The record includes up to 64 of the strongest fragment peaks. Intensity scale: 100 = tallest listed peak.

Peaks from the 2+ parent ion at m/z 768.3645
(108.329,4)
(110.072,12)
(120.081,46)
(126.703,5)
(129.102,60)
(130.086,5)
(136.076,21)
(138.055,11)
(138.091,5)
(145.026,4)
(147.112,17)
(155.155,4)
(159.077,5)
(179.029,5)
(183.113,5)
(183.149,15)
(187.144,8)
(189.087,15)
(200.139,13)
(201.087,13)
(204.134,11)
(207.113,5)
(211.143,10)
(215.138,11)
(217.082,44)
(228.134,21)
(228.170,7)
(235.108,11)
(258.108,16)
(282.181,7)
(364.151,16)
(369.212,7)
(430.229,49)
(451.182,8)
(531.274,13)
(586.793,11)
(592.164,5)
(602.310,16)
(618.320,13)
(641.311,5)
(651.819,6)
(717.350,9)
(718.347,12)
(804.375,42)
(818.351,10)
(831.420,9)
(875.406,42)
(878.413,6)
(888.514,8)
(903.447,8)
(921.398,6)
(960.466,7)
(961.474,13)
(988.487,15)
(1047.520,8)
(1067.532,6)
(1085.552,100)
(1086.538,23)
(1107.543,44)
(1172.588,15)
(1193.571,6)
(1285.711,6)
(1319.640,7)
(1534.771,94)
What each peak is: {"y1 +K": 147.112, "y2 +G": 204.134, "y4 +PE": 430.229, "y5 +T": 531.274, "y6 +A": 602.310, "y7 +N[Deamidated]": 717.350, "y8 +S": 804.375, "y9 +A": 875.406, "y10 +L": 988.487, "y11 +P": 1085.552, "y12 +S": 1172.588, "y12^2": 586.793, "y13 +F": 1319.640, "b2 +SE": 217.082, "b3 +F": 364.151, "b4 +S": 451.182, "y1-H2O": 129.102, "y1-NH3": 130.086, "y11-H2O": 1067.532, "y13-NH3^2": 651.819, "a2": 189.087, "internal-AS": 159.077, "internal-PL-CO": 183.149, "internal-FS-CO": 207.113, "internal-PL": 211.143, "internal-FS": 235.108, "internal-PLA": 282.181, "internal-SPLA": 369.212, "immonium F": 120.081}
Suggested sequence: SEFSPLASN[Deamidated]ATPEGK (0.99)
Modified residues: deamidation on N9
Formula: C66H102N16O26
Mass error: -0.4 ppm
Share of listed intensity explained: 58%
Neutral mass: 1534.714 Da

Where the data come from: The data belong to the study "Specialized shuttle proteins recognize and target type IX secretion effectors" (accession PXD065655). Sample origin: Flavobacterium johnsoniae. The sample: strain: CJ1827 (streptomycin-resistant derivative of ATCC 17061); material: cell lysate; medium: Casitone Yeast Extract (CYE); extract: anti-GFP co-immunoprecipitation after DSSO cross-linking. The sample was digested using trypsin. Mass spectrometer used: Q Exactive Plus. Peaks come from MaxQuant's processed lists, in which most multiply charged fragments are given as 1+.